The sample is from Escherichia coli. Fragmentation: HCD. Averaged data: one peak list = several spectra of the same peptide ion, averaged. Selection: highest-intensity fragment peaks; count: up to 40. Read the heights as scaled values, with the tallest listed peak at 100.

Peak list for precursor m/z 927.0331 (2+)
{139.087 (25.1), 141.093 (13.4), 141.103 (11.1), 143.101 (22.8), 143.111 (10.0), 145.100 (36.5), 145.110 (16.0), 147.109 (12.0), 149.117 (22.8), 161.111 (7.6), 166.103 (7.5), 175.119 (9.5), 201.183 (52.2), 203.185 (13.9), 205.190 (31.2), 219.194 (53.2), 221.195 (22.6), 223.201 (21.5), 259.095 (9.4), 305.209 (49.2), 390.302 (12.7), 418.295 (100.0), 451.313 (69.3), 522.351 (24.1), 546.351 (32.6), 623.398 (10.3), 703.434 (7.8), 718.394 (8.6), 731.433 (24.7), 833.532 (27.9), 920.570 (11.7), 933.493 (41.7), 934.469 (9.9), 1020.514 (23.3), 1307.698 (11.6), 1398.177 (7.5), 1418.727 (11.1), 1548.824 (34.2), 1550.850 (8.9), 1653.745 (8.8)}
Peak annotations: 305.209: tag ion; 390.302: a1; 418.295: b1; 451.313: y1; 522.351: y2; 546.351: b2; 623.398: y3; 703.434: a4; 718.394: y11^2; 731.433: b4; 833.532: y5; 920.570: y6; 933.493: b6; 1020.514: b7; 1307.698: y10; 1418.727: y11-NH3
Proposed sequence: (+304.21)-IQGQSDSPLTAK(+304.21) 99%
PTMs: an iTRAQ 8-plex tag on the N-terminus and an iTRAQ 8-plex tag on K12; Elemental formula: C66[13C]14H137N21[15N]2O26; Intensity explained: 50%; Bonds covered: 8 of 11; Order taken from the database: G3-Q4, S5-D6, P8-L9